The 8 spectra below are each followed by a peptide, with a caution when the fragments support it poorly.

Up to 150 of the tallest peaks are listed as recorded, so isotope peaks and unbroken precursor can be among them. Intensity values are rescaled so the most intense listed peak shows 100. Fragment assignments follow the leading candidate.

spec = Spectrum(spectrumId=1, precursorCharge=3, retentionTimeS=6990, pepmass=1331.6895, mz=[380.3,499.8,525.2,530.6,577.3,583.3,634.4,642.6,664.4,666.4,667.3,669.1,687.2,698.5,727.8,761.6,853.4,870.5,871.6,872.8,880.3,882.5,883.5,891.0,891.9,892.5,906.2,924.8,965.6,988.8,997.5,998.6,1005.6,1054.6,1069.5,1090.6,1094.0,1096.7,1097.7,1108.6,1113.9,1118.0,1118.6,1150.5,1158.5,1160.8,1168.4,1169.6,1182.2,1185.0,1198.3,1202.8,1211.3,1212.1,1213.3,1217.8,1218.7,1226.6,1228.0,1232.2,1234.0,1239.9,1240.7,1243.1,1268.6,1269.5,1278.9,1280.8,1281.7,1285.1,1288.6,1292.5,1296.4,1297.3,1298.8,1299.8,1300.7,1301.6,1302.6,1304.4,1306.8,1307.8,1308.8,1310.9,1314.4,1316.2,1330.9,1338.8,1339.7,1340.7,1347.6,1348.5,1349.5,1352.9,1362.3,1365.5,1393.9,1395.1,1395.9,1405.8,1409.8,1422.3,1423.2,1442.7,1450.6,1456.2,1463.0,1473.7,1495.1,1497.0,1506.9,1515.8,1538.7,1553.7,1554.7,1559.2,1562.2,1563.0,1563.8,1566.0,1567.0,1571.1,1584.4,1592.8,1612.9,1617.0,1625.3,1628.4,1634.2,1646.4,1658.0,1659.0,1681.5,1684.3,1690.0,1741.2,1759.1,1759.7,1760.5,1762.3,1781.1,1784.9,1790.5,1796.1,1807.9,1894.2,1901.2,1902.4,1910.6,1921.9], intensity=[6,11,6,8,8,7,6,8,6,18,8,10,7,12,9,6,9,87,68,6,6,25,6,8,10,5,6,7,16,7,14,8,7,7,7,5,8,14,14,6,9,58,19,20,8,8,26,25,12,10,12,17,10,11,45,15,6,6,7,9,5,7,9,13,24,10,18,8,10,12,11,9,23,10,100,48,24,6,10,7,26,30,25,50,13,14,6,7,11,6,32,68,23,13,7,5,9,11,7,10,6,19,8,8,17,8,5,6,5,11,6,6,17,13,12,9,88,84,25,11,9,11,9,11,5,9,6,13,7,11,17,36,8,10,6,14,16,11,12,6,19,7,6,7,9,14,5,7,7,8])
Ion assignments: y5 666.4; y5 isotope 667.3; b6 870.5; y7 882.5; y7 isotope 883.5; y8 997.5; y8 isotope 998.6; y9 or b8 1096.7; b19-H2O²⁺ 1097.7; y22²⁺ or y32³⁺ 1118.0; y23²⁺ 1168.4; y24²⁺ 1217.8; b23-H2O²⁺ 1240.7; b10-NH3 1281.7; b10 1298.8; b10 isotope 1299.8; y11 1306.8; y26²⁺ 1347.6; y12 1393.9; y30²⁺ 1562.2; y14 1566.0; y14 isotope 1567.0; b13 1658.0; b14 1759.1; y17 1781.1; y18 1894.2
Interpretation: [TMT6plex]-GIQNIDPESDPYVTPGSVLGGTATSPIVDTDHQLLR with an M+1 precursor
Assignment confidence: 90%
Next best: none
Protein: Trinucleotide repeat-containing gene 6B protein (TNRC6B, Q9UPQ9); Measured neutral mass: 3992.047 Da (M+1 peak)

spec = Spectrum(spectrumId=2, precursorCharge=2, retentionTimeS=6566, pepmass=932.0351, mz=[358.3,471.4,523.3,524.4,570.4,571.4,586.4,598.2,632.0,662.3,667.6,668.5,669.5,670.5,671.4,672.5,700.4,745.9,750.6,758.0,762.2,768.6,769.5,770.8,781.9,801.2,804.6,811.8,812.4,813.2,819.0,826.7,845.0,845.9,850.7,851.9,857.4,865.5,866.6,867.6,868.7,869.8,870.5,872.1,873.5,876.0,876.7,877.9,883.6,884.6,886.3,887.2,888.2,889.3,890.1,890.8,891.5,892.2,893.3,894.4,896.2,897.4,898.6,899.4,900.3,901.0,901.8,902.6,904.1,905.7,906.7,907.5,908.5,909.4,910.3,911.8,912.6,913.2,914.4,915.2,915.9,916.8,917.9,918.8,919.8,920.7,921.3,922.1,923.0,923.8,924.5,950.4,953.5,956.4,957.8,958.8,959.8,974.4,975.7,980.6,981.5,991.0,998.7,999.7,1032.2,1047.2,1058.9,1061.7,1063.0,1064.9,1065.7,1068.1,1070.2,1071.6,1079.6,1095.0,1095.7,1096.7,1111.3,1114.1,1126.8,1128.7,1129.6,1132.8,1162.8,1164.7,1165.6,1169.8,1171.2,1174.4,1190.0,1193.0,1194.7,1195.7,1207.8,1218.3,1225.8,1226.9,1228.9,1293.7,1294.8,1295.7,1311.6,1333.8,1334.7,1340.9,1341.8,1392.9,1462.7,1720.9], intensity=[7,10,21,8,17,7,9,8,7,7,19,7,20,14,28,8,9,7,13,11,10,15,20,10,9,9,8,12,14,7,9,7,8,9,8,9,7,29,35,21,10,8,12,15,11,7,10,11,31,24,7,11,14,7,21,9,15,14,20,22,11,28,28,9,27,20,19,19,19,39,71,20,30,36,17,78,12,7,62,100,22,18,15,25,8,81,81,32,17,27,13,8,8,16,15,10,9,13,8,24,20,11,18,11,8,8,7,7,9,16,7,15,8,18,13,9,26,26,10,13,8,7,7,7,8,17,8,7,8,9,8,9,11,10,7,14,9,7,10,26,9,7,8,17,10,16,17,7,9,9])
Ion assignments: b3 471.4; y2 523.3; y2 isotope 524.4; b4 570.4; b4 isotope 571.4; b5 669.5; b6-H2O 750.6; b6 768.6; y6 865.5; b7-NH3 866.6; b7-NH3 isotope 867.6; b7 883.6; y7 980.6; b8 998.7; b8 isotope 999.7; y8 1095.7; y9 1194.7; y9 isotope 1195.7; b11-H2O 1207.8; b11 1225.8; b11 isotope 1226.9; y10 1293.7; y10 isotope 1294.8; b12 1340.9; b12 isotope 1341.8; y11 1392.9
Interpretation: [TMT6plex]-GALVVVN[Deamidated]DLGGDFK[TMT6plex]
Assignment confidence: 90%
Next best: none
Protein: Peroxisomal multifunctional enzyme type 2 (HSD17B4, P51659); Measured neutral mass: 1862.056 Da

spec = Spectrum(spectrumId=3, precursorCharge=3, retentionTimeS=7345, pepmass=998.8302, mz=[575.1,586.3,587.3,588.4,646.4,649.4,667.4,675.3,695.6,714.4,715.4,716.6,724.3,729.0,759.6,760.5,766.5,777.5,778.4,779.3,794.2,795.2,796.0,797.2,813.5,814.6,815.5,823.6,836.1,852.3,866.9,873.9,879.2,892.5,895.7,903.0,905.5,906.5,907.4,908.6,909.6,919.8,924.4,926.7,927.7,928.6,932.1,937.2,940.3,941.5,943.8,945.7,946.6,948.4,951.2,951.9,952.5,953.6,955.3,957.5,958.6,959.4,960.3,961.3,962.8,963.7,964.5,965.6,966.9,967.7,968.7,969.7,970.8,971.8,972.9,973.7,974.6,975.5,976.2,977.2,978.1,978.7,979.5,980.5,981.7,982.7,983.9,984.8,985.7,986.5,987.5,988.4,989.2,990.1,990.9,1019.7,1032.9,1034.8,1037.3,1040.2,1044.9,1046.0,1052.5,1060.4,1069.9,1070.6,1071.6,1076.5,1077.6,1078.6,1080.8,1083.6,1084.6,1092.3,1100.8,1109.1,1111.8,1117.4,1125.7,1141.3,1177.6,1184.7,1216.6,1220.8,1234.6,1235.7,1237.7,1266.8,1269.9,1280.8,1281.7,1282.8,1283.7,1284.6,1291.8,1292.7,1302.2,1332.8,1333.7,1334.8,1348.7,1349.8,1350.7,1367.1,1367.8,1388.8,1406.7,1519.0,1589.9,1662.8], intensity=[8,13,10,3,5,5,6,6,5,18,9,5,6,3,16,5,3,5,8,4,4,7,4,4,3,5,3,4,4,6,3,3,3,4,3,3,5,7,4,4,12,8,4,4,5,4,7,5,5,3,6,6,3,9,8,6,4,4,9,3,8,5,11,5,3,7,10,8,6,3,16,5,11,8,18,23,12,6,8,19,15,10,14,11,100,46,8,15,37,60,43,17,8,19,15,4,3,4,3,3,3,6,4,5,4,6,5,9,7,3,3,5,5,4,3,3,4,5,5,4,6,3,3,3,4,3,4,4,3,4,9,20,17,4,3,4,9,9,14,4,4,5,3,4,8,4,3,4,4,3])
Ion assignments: y5 649.4; b5 777.5; y6 778.4; y6 isotope 779.3; y7 906.5; y7 isotope 907.4; y9 1076.5; y10 1177.6; y11 1234.6; y11 isotope 1235.7; b10 1332.8; y13 1348.7
Interpretation: [TMT6plex]-LDFTAWNAAIGGAAGGGGTGLQEQQMSR with an M+1 precursor
Assignment confidence: 70%
Next best: [TMT6plex]-LDFTAWN[Deamidated]AAIGGAAGGGGTGLQEQQMSR - 20%
Protein: Arf-GAP with Rho-GAP domain, ANK repeat and PH domain-containing protein 3 (ARAP3, Q8WWN8); Measured neutral mass: 2993.469 Da (M+1 peak)

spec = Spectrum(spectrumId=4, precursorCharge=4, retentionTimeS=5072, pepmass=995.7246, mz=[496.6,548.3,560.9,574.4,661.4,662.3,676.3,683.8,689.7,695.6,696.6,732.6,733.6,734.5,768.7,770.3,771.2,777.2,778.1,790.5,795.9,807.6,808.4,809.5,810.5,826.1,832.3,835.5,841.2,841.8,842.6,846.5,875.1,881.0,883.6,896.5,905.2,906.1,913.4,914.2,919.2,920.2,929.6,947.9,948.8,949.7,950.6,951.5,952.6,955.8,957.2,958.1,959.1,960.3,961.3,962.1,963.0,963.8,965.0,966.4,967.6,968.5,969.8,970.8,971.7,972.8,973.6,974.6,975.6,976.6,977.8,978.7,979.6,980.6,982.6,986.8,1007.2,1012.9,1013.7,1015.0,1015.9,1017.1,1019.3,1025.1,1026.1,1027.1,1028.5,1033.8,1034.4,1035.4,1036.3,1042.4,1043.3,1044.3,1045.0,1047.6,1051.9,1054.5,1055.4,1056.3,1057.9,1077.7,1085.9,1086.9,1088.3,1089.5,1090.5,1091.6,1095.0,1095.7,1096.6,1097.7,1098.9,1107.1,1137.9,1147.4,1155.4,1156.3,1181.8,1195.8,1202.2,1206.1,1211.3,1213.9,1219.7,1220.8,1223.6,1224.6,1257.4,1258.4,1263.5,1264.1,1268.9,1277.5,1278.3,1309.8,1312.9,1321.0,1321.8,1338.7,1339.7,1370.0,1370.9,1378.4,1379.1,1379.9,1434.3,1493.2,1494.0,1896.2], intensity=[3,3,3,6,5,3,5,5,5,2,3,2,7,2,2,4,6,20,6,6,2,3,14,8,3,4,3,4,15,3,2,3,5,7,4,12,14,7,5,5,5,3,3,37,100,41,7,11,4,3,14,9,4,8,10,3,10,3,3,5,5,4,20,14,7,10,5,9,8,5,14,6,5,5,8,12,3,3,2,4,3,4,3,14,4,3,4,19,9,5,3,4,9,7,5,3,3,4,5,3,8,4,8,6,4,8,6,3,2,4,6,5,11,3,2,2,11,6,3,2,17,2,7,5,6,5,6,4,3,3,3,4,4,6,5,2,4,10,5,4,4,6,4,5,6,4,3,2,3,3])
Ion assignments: b4 574.4; b5 661.4; b5 isotope 662.3; y10²⁺ 777.2; b6 808.4; b6 isotope 809.5; y11²⁺ 841.2; y12²⁺ 905.2; b15-H2O²⁺ 947.9; b15²⁺ 957.2; y13²⁺ 969.8; y5-NH3 974.6; y14²⁺ 1033.8; y15-NH3²⁺ or y15-H2O²⁺ 1089.5; y16²⁺ 1155.4; b9 1223.6; b9 isotope 1224.6; y19²⁺ 1321.0; b10 1338.7
Interpretation: [TMT6plex]-STGVSFWTQDSDENEQEQQSDTEEGSNK[TMT6plex]K[TMT6plex] with an M+2 precursor
Assignment confidence: 70%
Next best: [TMT6plex]-STGVSFWTQDSDENEQEQQSDTEEGSN[Deamidated]K[TMT6plex]K[TMT6plex] with an M+1 precursor - 10%; [TMT6plex]-STGVSFWTQDSDEN[Deamidated]EQEQQSDTEEGSNK[TMT6plex]K[TMT6plex] with an M+1 precursor - 10%
Protein: Protein phosphatase 1 regulatory subunit 12A (PPP1R12A, O14974); Measured neutral mass: 3978.869 Da (M+2 peak)

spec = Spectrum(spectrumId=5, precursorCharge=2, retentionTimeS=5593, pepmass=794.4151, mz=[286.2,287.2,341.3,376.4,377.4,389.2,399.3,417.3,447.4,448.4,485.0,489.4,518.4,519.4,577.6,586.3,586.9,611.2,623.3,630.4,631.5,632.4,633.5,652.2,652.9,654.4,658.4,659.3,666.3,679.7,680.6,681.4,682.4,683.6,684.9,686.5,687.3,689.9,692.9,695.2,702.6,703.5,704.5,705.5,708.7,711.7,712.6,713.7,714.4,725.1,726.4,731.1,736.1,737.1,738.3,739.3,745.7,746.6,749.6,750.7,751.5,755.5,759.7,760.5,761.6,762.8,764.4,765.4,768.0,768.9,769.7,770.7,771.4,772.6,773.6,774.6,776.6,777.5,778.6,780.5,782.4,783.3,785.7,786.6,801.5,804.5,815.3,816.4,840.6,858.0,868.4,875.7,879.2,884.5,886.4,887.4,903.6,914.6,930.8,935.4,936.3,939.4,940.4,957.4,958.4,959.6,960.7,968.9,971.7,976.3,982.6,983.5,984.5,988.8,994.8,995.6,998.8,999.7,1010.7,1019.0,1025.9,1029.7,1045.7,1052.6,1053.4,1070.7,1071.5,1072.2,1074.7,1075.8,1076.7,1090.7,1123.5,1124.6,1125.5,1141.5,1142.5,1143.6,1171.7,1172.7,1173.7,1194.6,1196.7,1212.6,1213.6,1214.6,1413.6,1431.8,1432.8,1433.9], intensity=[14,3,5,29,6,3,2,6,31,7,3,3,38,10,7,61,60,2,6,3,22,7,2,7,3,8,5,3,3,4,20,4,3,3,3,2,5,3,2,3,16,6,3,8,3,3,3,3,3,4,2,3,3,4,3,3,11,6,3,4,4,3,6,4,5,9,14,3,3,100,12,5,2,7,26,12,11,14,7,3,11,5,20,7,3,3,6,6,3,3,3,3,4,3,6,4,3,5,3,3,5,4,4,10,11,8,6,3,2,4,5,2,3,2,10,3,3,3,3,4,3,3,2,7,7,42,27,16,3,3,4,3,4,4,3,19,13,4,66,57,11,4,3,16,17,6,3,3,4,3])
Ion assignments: b3 286.2; y1 376.4; y1 isotope 377.4; a4 389.2; b4-H2O 399.3; b4 417.3; y2 447.4; y2 isotope 448.4; y3 518.4; y3 isotope 519.4; y10²⁺ 586.3; b6-H2O 611.2; y4 631.5; y4 isotope 632.4; y12²⁺ 680.6; y5 702.6; y5 isotope 703.5; y6 773.6; y6 isotope 774.6; precursor-H2O²⁺ 785.7; b8 815.3; b9 886.4; b9 isotope 887.4; b10 957.4; b11-H2O 1052.6; b11 1070.7; b11 isotope 1071.5; y9 1074.7; b12 1141.5; b12 isotope 1142.5; y10 1171.7; y10 isotope 1172.7; b13-H2O 1194.6; b13 1212.6
Interpretation: DLGMPDGEAALAAK[TMT6plex]
Assignment confidence: 99%
Next best: none
Protein: KN motif and ankyrin repeat domain-containing protein 2 (KANK2, Q63ZY3); Measured neutral mass: 1586.816 Da

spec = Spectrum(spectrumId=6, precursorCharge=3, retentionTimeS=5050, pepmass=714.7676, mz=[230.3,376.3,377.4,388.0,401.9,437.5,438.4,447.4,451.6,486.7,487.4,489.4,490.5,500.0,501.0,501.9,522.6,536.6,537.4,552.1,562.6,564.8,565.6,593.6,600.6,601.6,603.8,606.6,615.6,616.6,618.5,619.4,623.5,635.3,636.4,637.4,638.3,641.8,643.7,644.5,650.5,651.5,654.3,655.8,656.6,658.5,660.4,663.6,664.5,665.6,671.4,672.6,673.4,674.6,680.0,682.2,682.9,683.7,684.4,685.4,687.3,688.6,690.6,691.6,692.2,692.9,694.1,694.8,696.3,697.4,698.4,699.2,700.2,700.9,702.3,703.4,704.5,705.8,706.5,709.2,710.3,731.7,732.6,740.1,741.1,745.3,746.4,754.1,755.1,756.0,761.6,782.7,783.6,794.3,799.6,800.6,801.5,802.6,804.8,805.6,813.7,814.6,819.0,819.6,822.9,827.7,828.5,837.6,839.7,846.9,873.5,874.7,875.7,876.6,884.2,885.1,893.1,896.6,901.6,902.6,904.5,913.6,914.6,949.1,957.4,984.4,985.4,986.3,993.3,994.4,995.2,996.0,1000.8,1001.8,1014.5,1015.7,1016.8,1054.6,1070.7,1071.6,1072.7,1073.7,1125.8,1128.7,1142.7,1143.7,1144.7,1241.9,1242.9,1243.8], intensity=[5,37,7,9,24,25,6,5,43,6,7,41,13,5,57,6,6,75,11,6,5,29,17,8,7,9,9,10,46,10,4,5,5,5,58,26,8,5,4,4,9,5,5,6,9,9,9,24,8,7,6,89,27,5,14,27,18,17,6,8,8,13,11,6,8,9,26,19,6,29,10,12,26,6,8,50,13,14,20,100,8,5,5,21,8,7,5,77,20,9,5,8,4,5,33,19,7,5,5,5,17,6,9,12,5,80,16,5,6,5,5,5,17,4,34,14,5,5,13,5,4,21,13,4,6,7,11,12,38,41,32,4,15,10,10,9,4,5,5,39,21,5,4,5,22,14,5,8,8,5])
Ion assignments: y1 376.3; y1 isotope 377.4; b3²⁺ 401.9; b4²⁺ 451.6; y2 489.4; y2 isotope 490.5; b5²⁺ 501.0; b6²⁺ or y7²⁺ 536.6; b8-H2O²⁺ 606.6; b8²⁺ 615.6; y3-H2O 618.5; y3-NH3 619.4; y3 636.4; y3 isotope 637.4; b9-H2O²⁺ 663.6; b9²⁺ 672.6; precursor-H2O³⁺ 709.2; b10²⁺ 754.1; y4 799.6; y4 isotope 800.6; b11²⁺ 827.7; b12²⁺ 884.2; y5-NH3 896.6; b4 901.6; b4 isotope 902.6; y5 913.6; y5 isotope 914.6; b5 1000.8; b5 isotope 1001.8; y6 1014.5; y7 1071.6; y7 isotope 1072.7; b7 1128.7; y8 1142.7; y8 isotope 1143.7; y9 1241.9; y9 isotope 1242.9
Interpretation: [TMT6plex]-K[TMT6plex]SQVVAGTNYFIK[TMT6plex]
Assignment confidence: 99%
Next best: none
Protein: Cystatin-B (CSTB, P04080); Measured neutral mass: 2141.281 Da; Termini: one end was not made by the enzyme

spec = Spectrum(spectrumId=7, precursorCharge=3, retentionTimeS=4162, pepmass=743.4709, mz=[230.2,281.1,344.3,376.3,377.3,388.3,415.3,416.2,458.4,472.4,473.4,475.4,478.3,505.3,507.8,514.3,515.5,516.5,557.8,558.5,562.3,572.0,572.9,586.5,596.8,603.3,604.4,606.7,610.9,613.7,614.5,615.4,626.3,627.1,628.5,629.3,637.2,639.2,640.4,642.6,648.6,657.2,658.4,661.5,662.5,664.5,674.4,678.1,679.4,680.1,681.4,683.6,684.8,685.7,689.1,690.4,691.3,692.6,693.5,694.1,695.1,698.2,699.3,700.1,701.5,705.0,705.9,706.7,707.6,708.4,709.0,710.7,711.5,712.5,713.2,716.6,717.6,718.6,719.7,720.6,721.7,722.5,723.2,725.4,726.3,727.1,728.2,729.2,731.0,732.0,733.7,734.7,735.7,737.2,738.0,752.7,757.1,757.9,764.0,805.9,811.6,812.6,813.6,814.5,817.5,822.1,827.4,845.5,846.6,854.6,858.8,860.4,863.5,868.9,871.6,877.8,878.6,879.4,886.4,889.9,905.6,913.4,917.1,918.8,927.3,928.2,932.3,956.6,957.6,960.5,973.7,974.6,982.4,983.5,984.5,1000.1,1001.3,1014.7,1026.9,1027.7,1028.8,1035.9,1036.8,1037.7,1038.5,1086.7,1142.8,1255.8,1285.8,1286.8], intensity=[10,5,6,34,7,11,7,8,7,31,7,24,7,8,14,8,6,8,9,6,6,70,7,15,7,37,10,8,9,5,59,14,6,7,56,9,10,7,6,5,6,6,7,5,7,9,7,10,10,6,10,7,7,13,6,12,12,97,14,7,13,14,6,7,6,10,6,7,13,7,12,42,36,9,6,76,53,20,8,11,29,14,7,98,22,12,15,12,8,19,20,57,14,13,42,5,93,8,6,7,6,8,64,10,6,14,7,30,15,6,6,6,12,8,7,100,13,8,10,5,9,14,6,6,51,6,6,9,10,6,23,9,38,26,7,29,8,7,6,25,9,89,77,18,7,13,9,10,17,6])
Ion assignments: y1 376.3; y1 isotope 377.3; b4²⁺ 472.4; y2 475.4; b5²⁺ 507.8; b6²⁺ 572.0; y3 603.3; y3 isotope 604.4; b7²⁺ 628.5; b8²⁺ 692.6; y4 716.6; b9²⁺ 757.1; b10²⁺ 813.6; y5 845.5; y5 isotope 846.6; b11²⁺ 877.8; b12²⁺ 927.3; y6 973.7; y6 isotope 974.6; b5 1014.7; y7 1086.7; b6 1142.8; b7 1255.8; y9 1285.8; y9 isotope 1286.8
Interpretation: [TMT6plex]-KK[TMT6plex]VEAQLQELQVK[TMT6plex]
Assignment confidence: 70%
Next best: K[TMT6plex]K[TMT6plex]VEAQLQELQVK[TMT6plex] - 25%
Protein: Myosin-9 (MYH9, P35579); Measured neutral mass: 2227.391 Da

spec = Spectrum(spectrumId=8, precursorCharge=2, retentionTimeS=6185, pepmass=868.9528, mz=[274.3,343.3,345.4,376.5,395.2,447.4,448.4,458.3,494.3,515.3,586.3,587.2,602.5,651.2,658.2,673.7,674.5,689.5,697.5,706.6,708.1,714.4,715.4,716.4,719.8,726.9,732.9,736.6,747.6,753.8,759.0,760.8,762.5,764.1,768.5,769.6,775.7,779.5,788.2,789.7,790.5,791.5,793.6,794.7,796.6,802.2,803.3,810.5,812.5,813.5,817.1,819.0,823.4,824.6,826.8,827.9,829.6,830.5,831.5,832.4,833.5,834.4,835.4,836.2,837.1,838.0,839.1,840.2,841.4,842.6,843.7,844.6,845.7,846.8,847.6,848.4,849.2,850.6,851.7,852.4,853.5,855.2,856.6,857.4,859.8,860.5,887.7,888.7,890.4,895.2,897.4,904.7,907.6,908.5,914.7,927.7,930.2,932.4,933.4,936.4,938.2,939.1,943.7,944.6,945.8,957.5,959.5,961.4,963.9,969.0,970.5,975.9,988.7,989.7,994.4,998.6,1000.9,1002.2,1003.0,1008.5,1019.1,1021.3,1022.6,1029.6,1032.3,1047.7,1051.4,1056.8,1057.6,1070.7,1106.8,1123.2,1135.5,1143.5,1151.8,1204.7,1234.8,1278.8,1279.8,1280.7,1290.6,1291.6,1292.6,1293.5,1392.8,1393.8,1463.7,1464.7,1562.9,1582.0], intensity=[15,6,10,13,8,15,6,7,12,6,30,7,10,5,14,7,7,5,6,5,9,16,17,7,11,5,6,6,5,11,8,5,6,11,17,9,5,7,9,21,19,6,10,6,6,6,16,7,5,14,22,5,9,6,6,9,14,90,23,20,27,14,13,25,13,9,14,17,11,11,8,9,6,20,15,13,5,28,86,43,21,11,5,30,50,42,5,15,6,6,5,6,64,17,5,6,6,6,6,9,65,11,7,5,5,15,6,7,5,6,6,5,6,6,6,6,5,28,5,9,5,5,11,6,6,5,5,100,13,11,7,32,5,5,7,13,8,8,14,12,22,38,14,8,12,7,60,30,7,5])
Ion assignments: y2 274.3; b1 345.4; b2 458.3; b3 515.3; b4 or y5 602.5; b5-H2O 697.5; b5 715.4; b5 isotope 716.4; b6-H2O 812.5; b6-NH3 813.5; b6 830.5; b6 isotope 831.5; y7-NH3 833.5; y7-NH3 isotope 834.4; y7 850.6; precursor-H2O²⁺ 859.8; b7 887.7; y8-NH3 890.4; y8 907.6; y8 isotope 908.5; b8-H2O 970.5; b8 988.7; y9 1022.6; y11-H2O 1204.7; b10 1234.8; y12 1279.8; y12 isotope 1280.7; y13 1392.8; y13 isotope 1393.8; b12 1463.7; b12 isotope 1464.7; b13 1562.9
Interpretation: [TMT6plex]-DLGSLN[Deamidated]GTFVNDVR
Assignment confidence: 95%
Next best: none
Protein: Centrosomal protein of 170 kDa (CEP170, Q5SW79); Measured neutral mass: 1735.891 Da

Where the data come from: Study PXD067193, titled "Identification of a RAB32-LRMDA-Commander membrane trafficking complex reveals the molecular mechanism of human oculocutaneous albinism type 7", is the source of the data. Species of origin: Homo sapiens. The study identifies LRMDA as a Commander (Retriever) binding protein that links Commander to RAB32, and tests its role in melanosome biogenesis and oculocutaneous albinism type 7. GFP-trap interactomes of GFP-LRMDA (wild type and point mutants) versus GFP in RPE1-hTERT cells, and of GFP-VPS26C in MNT1 melanocytes, were quantified with TMT multiplexed proteomics. Experimental condition: material: GFP-trap pulldown from cultured cells; treatment: GFP-trap pull-down; method: TMT 10plex, high-pH fractionated, SPS-MS3, Proteome Discoverer result file. Digestion of the proteins employed trypsin. Fragmentation was carried out by CID. MS2 resolution: low (0.5 m/z tolerance).